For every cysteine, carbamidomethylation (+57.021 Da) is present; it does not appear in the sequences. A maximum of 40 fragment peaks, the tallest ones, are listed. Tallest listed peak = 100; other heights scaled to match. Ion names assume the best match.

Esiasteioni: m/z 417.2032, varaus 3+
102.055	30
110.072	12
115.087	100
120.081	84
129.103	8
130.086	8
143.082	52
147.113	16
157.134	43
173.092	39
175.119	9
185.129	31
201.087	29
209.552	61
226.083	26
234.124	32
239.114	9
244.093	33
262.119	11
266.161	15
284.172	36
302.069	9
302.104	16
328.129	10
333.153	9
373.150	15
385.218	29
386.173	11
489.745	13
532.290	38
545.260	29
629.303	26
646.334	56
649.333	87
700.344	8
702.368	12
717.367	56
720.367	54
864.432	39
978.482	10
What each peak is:
- y1, 147.113
- y2, 284.172
- y3, 385.218
- y4, 532.290
- y5, 646.334
- y6, 717.367
- y7, 864.432
- y8, 978.482
- y8^2, 489.745
- b2, 143.082
- b4, 386.173
- y1-H2O, 129.103
- y1-NH3, 130.086
- y2-H2O, 266.161
- y5-NH3, 629.303
- y6-NH3, 700.344
- y9-H2O^2, 545.260
- a2, 115.087
- int(AE-CO), 173.092
- int(AE), 201.087
- int(EN-H2O), 226.083
- int(NF-CO), 234.124
- int(TH), 239.114
- int(EN), 244.093
- int(NF), 262.119
- Imm-E, 102.055
- Imm-H, 110.072
- Imm-F, 120.081
Peptide matches: {"AAENFANFTHK": "99%"}
Chemical formula: C56H80N16O17
Monoisotopic mass: 1248.5887 Da
Mass error: -0.8 ppm
Explained intensity: 71%
Backbone bonds with an ion: 9 of 10

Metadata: Recorded for this sample: organism: Liquorilactobacillus hordei; strain: TMW 1.1822; material: whole culture cells; treatment: none (single culture); time: 10 hour; medium: water kefir medium. The protease used was trypsin. Fragment spectra were generated by HCD and measured on Q Exactive HF.